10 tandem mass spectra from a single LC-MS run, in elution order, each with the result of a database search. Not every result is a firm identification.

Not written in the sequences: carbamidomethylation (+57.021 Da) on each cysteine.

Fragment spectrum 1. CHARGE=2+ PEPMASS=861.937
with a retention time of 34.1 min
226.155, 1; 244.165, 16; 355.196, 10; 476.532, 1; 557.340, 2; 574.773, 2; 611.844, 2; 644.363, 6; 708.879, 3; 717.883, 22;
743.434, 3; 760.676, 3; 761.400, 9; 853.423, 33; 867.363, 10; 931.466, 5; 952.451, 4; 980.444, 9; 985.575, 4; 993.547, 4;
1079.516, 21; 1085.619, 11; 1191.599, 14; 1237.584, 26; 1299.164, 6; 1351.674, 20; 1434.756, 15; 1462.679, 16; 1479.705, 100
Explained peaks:
- y2+ +PK, 244.17
- y5+ +AIE, 557.34
- y6+ +S, 644.36
- y7+ +V, 743.43
- y10+ +TQI, 1085.62
- y11++ +H, 611.84
- y13+ +PD, 1434.76
- y13++, 717.88
- y14++ +S, 761.40
- b8+, 867.36
- b9+ +I, 980.44
- b10+ +V, 1079.52
- b12+ +SA, 1237.58
- b14+ +IE, 1479.71
- y2-H2O+, 226.16
- y3-H2O+, 355.20
- y13-H2O++, 708.88
- b11-H2O++, 574.77
- b14-NH3+, 1462.68
- a9+, 952.45
- prec-NH3++, 853.42
Call: NSSPDHTQIVSAIEPK (99%)
Modifications: none; Backbone bonds with an ion: 10 of 15; Species: Clavibacter nebraskensis

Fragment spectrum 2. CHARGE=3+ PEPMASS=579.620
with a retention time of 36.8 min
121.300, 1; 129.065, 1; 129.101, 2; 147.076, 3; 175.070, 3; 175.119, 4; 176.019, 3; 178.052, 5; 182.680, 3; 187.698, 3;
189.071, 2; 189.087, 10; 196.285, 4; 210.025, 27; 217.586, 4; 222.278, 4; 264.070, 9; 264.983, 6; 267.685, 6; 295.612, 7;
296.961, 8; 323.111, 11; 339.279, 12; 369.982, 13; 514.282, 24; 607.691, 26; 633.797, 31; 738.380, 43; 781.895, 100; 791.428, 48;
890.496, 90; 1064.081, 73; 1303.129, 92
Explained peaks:
- y1+ +R, 175.12
- y7+, 791.43
- y8+ +V, 890.50
- y9++ +H, 514.28
- y13++, 738.38
- y14++ +S, 781.90
- b2+ +SS, 175.07
- a2+, 147.08
Call: SSSEVYGHVESSSLLR (90%)
Modifications: none; Backbone bonds with an ion: 6 of 15; Species: Clavibacter nebraskensis

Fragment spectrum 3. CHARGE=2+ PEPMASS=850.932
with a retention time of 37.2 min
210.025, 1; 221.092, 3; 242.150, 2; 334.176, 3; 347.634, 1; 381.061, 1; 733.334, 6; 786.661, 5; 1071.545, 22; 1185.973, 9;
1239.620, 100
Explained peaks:
- y6+, 733.33
- y12+, 1239.62
- b2+ +GY, 221.09
- b3+ +L, 334.18
- int LQ, 242.15
Call: GYLQPAPAAVEENVDK (90%)
Modifications: none; Backbone bonds with an ion: 4 of 15; Species: Clavibacter nebraskensis

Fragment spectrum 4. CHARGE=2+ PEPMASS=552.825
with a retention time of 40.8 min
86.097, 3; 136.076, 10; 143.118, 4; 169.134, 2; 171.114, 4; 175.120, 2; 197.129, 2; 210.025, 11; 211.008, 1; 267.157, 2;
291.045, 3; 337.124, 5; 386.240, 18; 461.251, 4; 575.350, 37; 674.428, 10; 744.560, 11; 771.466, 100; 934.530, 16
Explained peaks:
- y1+ +R, 175.12
- y5+, 575.35
- y6+ +V, 674.43
- y7+ +P, 771.47
- y7++, 386.24
- y8+ +Y, 934.53
- b2+ +AV, 171.11
- a2+, 143.12
- int PV-CO, 169.13
- int PV, 197.13
- imm. L/I, 86.10
- imm. Y, 136.08
Call: AVYPVSTLVR (99%)
Modifications: none; Backbone bonds with an ion: 5 of 9; Species: Clavibacter nebraskensis

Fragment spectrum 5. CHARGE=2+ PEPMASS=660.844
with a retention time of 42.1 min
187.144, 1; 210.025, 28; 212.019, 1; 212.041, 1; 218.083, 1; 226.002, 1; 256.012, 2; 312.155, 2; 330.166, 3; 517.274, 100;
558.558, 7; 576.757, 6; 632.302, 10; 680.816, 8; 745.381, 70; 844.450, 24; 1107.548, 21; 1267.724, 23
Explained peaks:
- y5+, 517.27
- y6+ +D, 632.30
- y7+ +I, 745.38
- y8+ +V, 844.45
- b3+ +LTD, 330.17
- b3-H2O+, 312.16
- a2+, 187.14
Call: LTDFVIDPGTSR (90%)
Modifications: none; Backbone bonds with an ion: 5 of 11; Species: Clavibacter nebraskensis

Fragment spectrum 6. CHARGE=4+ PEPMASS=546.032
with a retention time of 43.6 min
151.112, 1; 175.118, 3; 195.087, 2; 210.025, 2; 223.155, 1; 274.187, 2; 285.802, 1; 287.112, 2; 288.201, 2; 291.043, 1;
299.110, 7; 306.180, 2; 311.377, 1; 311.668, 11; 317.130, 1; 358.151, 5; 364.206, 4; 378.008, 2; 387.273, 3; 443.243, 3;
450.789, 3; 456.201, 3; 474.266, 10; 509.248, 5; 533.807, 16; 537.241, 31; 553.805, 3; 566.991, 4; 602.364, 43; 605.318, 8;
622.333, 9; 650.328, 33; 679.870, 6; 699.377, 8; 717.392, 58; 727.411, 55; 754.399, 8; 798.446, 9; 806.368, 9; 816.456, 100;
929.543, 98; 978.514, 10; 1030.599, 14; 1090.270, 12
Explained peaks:
- y1+ +R, 175.12
- y2+ +V, 274.19
- y3+ +L, 387.27
- y6+ +GGT, 602.36
- y7+ +D, 717.39
- y8+ +V, 816.46
- y9+ +I, 929.54
- y10++ +H, 533.81
- b6+, 537.24
- b7+ +I, 650.33
- y7-H2O+, 699.38
- y8-H2O+, 798.45
- y11-NH3++, 553.81
- a6+, 509.25
- a7+, 622.33
- int HG, 195.09
- int YGH, 358.15
Call: IDHGGGISSAYGHIVDGGTLVR (90%)
Modifications: none; Backbone bonds with an ion: 10 of 21; Species: Clavibacter nebraskensis

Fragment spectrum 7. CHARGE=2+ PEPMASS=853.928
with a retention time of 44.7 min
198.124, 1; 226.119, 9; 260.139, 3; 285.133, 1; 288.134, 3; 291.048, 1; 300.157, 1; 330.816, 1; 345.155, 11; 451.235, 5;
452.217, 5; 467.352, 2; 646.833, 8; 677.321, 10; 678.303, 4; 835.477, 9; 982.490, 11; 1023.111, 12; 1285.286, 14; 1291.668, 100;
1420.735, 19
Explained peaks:
- y7+, 835.48
- y12+, 1291.67
- b2+ +TW, 288.13
- b3+ +G, 345.16
- a2+, 260.14
- int GAP, 226.12
Call: TWGAPGSNTVFQNVTK (90%)
Modifications: none; Backbone bonds with an ion: 4 of 15; Species: Clavibacter nebraskensis

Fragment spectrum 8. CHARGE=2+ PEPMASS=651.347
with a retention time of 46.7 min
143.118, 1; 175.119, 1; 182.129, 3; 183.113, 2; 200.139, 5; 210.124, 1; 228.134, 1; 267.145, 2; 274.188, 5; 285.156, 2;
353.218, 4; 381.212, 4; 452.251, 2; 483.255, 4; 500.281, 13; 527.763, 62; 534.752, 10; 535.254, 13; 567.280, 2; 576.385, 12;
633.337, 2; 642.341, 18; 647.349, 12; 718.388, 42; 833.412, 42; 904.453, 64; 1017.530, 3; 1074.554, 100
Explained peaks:
- y1+ +R, 175.12
- y2+ +V, 274.19
- y4+ +PE, 500.28
- y5+ +F, 647.35
- y6+ +A, 718.39
- y7+ +D, 833.41
- y8+ +A, 904.45
- y9+ +L, 1017.53
- y10+ +G, 1074.55
- b2+ +QV, 228.13
- b3+ +G, 285.16
- y4-NH3+, 483.26
- b2-H2O+, 210.12
- b3-H2O+, 267.15
- b4-NH3+, 381.21
- b5-NH3+, 452.25
- b6-NH3+, 567.28
- a2+, 200.14
- prec-H2O++, 642.34
Call: QVGLADAFPEVR (99%)
Modifications: none; Backbone bonds with an ion: 9 of 11; Species: Clavibacter nebraskensis

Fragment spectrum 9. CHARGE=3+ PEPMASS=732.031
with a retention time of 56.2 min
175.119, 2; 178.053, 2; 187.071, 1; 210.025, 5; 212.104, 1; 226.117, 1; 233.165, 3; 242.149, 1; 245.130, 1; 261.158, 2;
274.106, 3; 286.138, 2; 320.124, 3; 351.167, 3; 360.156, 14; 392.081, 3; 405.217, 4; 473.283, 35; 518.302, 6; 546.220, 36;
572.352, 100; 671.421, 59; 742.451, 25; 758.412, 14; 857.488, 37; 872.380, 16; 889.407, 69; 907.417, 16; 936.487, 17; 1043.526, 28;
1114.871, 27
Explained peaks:
- y1+ +R, 175.12
- y4+ +ANI, 473.28
- y5+ +V, 572.35
- y6+ +V, 671.42
- y7+ +A, 742.45
- y8+ +D, 857.49
- b9+, 907.42
- b9-H2O+, 889.41
- int DA, 187.07
- int PF, 245.13
- int TDG, 274.11
- int DAV, 286.14
- int PFD, 360.16
- int PFDAD, 546.22
Call: QGVTFTDGTPFDADAVVANIR (90%)
Modifications: none; Backbone bonds with an ion: 7 of 20; Species: Clavibacter nebraskensis

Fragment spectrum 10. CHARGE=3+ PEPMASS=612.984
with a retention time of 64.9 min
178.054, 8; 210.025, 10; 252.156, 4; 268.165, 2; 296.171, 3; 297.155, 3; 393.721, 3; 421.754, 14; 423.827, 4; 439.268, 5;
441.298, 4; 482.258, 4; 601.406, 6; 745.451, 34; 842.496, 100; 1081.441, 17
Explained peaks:
- y7+, 745.45
- y8+ +P, 842.50
- y8++, 421.75
- int LPG, 268.17
- int PGLVD, 482.26
Call: GNGIYDDFLPGLVDTLK (60%)

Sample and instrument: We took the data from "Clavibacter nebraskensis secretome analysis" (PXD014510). The material is from Clavibacter nebraskensis NCPPB 2581. Secretomes of a highly aggressive and a weakly aggressive Clavibacter nebraskensis strain were compared after growth in host (corn) and non-host (tomato) xylem sap. The design crosses two strains with two xylem sap media, with biological replicates, analysed by bottom-up proteomics. The sample: material: bacterial secretome; strain: DOAB232 (weakly aggressive); medium: tomato xylem sap (non-host). Enzymatic digestion was performed using trypsin. Acquired on Q Exactive.